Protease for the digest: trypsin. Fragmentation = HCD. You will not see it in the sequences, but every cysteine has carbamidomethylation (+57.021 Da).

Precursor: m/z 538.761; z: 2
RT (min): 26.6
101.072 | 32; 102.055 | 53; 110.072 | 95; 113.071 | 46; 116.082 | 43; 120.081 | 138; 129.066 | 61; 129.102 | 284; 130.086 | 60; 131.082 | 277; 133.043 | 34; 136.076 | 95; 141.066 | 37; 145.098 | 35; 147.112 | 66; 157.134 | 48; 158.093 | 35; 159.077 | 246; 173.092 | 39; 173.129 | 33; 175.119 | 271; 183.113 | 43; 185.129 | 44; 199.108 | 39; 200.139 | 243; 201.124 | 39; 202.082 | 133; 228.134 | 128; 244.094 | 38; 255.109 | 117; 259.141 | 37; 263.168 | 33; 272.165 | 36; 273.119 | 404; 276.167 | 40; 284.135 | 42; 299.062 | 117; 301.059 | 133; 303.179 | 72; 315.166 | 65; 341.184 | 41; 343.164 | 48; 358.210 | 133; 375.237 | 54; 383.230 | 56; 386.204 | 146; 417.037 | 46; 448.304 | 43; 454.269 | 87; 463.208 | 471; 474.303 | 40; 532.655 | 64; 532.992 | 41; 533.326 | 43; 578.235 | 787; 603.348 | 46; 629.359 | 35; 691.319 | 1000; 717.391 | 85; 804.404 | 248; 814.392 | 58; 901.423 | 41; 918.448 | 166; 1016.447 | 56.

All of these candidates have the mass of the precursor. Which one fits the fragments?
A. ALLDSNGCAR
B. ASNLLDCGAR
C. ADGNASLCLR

Answer: B
Matched b and y ions by option: 3 for A, 10 for B and 2 for C.

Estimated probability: 0.99
Fragment matches:
* 101.072 = internal-GA-CO
* 129.066 = internal-GA
* 131.082 = a2
* 133.043 = Imm-C(cam)
* 141.066 = b2-H2O
* 158.093 = y1-NH3
* 159.077 = b2
* 175.119 = y1
* 200.139 = internal-NL-CO
* 202.082 = internal-SN
* 228.134 = internal-NL
* 255.109 = b3-H2O
* 273.119 = b3
* 303.179 = y3
* 315.166 = internal-SNL
* 358.210 = a4
* 386.204 = b4
* 463.208 = y4
* 578.235 = y5
* 691.319 = y6
* 804.404 = y7
* 901.423 = y8-NH3
* 918.448 = y8